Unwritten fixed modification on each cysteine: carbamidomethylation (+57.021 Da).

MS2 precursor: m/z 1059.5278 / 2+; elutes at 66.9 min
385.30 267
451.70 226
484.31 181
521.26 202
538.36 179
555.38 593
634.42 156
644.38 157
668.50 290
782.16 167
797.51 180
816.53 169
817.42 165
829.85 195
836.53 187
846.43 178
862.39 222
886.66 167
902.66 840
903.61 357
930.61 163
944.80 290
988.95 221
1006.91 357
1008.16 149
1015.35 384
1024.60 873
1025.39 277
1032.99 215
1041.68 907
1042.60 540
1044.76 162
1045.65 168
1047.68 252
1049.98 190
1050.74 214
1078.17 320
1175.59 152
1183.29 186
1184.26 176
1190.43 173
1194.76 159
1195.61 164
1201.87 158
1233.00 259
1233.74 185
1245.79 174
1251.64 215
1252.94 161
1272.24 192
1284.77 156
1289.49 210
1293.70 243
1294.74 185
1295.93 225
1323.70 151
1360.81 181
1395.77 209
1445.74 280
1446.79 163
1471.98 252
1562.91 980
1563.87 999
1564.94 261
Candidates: no confident match

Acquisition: Derived from Cutibacterium granulosum DSM 20700. Protease used: trypsin. Instrument = Orbitrap Fusion Lumos; fragmentation = CID. Low-resolution MS/MS; allow 0.5 m/z on fragment masses.